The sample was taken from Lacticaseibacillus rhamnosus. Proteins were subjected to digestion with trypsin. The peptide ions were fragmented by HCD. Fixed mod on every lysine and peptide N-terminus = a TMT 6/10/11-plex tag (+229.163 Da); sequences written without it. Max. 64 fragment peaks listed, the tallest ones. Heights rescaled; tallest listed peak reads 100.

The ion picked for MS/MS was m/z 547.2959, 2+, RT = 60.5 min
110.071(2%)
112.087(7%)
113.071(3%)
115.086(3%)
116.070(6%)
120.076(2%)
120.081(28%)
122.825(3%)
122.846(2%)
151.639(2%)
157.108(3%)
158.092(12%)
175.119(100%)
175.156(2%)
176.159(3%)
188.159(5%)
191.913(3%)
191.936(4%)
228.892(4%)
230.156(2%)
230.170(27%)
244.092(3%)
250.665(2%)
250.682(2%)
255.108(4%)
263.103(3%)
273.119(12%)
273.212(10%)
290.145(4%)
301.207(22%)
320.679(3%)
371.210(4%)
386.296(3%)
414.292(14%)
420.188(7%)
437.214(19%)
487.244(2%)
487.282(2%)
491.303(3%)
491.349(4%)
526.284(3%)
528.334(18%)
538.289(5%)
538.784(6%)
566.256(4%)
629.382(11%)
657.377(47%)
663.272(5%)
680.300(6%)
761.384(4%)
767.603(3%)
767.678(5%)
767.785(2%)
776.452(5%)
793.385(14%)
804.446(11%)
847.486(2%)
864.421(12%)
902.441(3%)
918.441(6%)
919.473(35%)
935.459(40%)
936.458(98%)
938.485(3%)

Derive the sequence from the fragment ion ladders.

The neutral mass of the precursor (m/z 547.2959, 2+) is 1092.577 Da.

y-ion series, C-terminus onward, starting at 19.018 (water plus a proton):
y1 175.119: +156.101 = R
y2 290.145: +115.026 = D
y3 437.214: +147.069 = F
y4 566.256: +129.042 = E
y5 680.300: +114.044 = N
y6 793.385: +113.085 = L/I
Beyond the last y ion, up to the whole peptide (MH+): 300.20 = A with the terminal +229.16

From the N-terminus, the b series, with one proton (1.007) as its origin:
b1 301.207: +300.200 = A with the terminal +229.16
b2 414.292: +113.085 = L/I
b3 528.334: +114.042 = N
b4 657.377: +129.043 = E
b5 804.446: +147.069 = F
b6 919.473: +115.027 = D
Taking water and the last b ion from MH+ leaves 156.10 = R

Peptide matched to the spectrum: AINEFDR, computed mass 1092.577 Da. Note that the steps do not separate L from I.

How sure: 0.99
Peak identities:
112.087  imm. R-NH3
120.081  imm. F
157.108  y1-H2O
158.092  y1-NH3
175.119  y1
230.170  tag ion
244.092  internal NE
263.103  internal FD
273.119  y2-NH3
273.212  a1
290.145  y2
301.207  b1
386.296  a2
414.292  b2
420.188  y3-NH3
437.214  y3
528.334  b3
538.289  precursor-H2O^2+
538.784  precursor-NH3^2+
566.256  y4
629.382  a4
657.377  b4
663.272  y5-NH3
680.300  y5
776.452  a5
793.385  y6
804.446  b5
902.441  b6-NH3
919.473  b6